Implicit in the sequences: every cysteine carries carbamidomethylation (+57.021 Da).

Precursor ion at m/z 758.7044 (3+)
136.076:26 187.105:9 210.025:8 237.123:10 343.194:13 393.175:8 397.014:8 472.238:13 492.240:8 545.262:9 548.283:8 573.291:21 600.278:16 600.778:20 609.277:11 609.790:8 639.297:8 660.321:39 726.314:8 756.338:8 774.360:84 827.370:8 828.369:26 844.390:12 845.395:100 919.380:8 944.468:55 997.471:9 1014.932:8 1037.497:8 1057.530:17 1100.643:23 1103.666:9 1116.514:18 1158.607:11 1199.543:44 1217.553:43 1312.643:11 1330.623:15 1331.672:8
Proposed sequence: YTQVWSHDVTIVANSTEASR[Label:13C(6)15N(4)]
ID confidence: 0.99
Modified residues: a heavy SILAC label on R20
Formula: C92[13C]6H150N24[15N]4O34
Calculated mass: 2273.0952 Da
Precursor mass error: -1.7 ppm
Share of listed intensity explained: 77%
Cleavages seen: 11 of 19
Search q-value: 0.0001
Observed mass: 2273.091 Da
Residues the ladder does not order: Y1-Q3, W5-V9, A18-R20
Identified fragments: Imm-Y at 136.076, a2 at 237.123, y3 at 343.194, b3 at 393.175, y4 at 472.238, b4 at 492.240, y5 at 573.291, b10-H2O^2 at 600.278, b10-NH3^2 at 600.778, b10^2 at 609.277, y6 at 660.321, y7-H2O at 756.338, y7 at 774.360, y8-NH3 at 828.369, y8 at 845.395, y9 at 944.468, b9 at 1116.514, y11 at 1158.607, b10-H2O at 1199.543, b10 at 1217.553, b11-H2O at 1312.643, b11 at 1330.623

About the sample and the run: Digestion enzyme: trypsin. Acquisition details: instrument Orbitrap Fusion, fragmentation HCD.